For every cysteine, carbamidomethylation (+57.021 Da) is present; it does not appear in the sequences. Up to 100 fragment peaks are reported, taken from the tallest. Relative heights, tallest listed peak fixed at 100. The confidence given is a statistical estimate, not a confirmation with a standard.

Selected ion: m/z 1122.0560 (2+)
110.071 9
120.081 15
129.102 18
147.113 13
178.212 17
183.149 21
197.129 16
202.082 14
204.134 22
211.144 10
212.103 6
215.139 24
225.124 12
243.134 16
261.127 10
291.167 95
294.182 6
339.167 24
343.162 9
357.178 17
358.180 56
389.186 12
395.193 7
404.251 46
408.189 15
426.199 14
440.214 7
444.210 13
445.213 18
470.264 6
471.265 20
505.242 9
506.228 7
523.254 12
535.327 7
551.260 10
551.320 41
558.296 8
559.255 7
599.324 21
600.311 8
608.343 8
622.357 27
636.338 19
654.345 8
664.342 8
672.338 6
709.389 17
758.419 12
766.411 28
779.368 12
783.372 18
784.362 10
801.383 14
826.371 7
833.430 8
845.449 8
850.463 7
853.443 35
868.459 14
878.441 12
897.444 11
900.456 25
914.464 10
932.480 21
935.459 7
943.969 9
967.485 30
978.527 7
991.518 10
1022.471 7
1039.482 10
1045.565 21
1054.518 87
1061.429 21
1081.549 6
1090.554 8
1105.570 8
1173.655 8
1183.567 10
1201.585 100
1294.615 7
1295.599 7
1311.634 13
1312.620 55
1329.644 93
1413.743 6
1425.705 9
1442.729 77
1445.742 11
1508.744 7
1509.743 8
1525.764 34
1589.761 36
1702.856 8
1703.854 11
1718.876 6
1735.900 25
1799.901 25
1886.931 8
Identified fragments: 120.081 -> immonium F; 129.102 -> y1-H2O; 147.113 -> y1; 183.149 -> internal PI-CO; 202.082 -> internal NS; 204.134 -> y2; 211.144 -> internal PI; 215.139 -> a2; 225.124 -> b2-H2O; 243.134 -> b2; 261.127 -> internal IM(+15.99); 291.167 -> y3; 339.167 -> b3-H2O; 357.178 -> b3; 358.180 -> internal PIM(+15.99); 389.186 -> internal M(+15.99)IQ; 404.251 -> y4; 426.199 -> b4-H2O; 444.210 -> b4; 445.213 -> internal SPIM(+15.99); 471.265 -> internal PIM(+15.99)I; 523.254 -> b5-H2O; 551.320 -> y5; 599.324 -> internal PIM(+15.99)IQ; 622.357 -> y6; 636.338 -> b6-H2O; 654.345 -> b6; 709.389 -> y7; 766.411 -> y8; 783.372 -> b7-H2O; 784.362 -> b7-NH3; 801.383 -> b7; 850.463 -> b8-CH4SO; 853.443 -> y9; 868.459 -> y17-CH4SO++; 897.444 -> b8-NH3; 900.456 -> y17++; 914.464 -> b8; 935.459 -> y18-NH3++; 943.969 -> y18++; 967.485 -> y10; 978.527 -> b9-CH4SO; 1054.518 -> y11; 1183.567 -> y12-H2O; 1201.585 -> y12; 1311.634 -> y13-H2O; 1312.620 -> y13-NH3; 1329.644 -> y13; 1425.705 -> y14-NH3; 1442.729 -> y14; 1525.764 -> y15-CH4SO; 1589.761 -> y15; 1702.856 -> y16; 1703.854 -> y16 isotope; 1735.900 -> y17-CH4SO; 1799.901 -> y17; 1886.931 -> y18
Proposed sequence: EINSPIM(+15.99)IQFSNSGSAFISGK [secure]
Modified residues: oxidation on M7
Calculated mass: 2242.0940 Da
Mass error: +1.5 ppm
Intensity explained: 78%
Neutral mass: 2242.097 Da

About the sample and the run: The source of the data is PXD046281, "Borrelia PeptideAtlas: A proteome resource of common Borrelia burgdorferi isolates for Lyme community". Biological source: Borreliella burgdorferi. The sample: run type: fraction series; strain: B31-5A4; extract: total proteome, high pH reversed-phase fractionation; fraction: fraction 12.